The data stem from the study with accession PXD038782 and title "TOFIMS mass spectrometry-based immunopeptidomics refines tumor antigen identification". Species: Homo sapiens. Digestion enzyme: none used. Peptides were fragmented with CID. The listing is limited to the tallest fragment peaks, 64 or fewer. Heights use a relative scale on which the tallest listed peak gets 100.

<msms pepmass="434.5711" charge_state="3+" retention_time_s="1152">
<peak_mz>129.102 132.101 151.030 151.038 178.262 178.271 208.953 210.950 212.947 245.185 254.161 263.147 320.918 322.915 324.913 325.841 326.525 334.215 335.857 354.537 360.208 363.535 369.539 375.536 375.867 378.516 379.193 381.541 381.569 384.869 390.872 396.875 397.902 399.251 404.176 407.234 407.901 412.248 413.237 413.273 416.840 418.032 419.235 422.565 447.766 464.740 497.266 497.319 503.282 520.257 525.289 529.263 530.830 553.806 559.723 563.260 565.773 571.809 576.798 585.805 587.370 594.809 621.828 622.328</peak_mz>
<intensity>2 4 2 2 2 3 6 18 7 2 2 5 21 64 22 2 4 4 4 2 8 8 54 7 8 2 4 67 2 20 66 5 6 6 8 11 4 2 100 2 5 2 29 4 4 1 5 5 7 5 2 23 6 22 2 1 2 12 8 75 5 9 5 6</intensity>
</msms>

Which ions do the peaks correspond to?
y1 at 132.101 | y2 at 245.185 | b2 at 254.161 | b4 at 525.289 | b4^2 at 263.147 | b7^2 at 464.740 | b8^2 at 529.263 | b9^2 at 585.805 | b8-H2O^2 at 520.257 | b9-H2O^2 at 576.798 | p-CH4SO^3 at 413.237

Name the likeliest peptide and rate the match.
1. RPRDKQM(+15.99)ELL (confident, 99%)

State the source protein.
Protein HTATIP2 (HTATIP2, Q9BUP3), residues 216 to 225.

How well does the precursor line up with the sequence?
Calc. m/z 434.5713, error -0.5 ppm.